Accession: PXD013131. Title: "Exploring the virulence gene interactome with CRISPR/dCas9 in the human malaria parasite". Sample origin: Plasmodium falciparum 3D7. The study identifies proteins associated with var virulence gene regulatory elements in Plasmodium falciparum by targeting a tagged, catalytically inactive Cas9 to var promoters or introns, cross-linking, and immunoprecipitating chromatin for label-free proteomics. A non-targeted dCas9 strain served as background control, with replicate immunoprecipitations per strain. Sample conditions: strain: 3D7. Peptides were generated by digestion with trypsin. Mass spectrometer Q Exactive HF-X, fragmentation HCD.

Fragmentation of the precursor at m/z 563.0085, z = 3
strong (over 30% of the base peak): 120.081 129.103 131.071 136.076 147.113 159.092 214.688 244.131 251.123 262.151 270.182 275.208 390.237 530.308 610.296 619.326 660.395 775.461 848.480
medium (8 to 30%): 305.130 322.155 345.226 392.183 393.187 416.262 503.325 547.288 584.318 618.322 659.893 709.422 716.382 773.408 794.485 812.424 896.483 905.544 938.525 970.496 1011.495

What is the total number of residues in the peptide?
It has 16 residues.

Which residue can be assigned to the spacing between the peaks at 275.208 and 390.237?
The gap amounts to 115.029; the matching residue is asparagine (N) with deamidation at residue mass 115.027.

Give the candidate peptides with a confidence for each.
VGLVAVDKGVFVLN(deam)KK (99%)

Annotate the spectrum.
immonium F	120.081
a2	129.103
y1	147.113
b3	270.182
y2	275.208
y3	390.237
y4	503.325
y12++	659.893
y12++ isotope	660.395
y13++	709.422
y15++	794.485
y8	905.544

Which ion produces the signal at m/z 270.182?
The peak at m/z 270.182 belongs to b3, i.e. the first 3 residues (VGL), charge 1+.

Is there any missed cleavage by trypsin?
Uncut after K8 and K15; total 2.

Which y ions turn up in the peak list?
y1, y2, y3, y4, y8, y12, y13 and y15.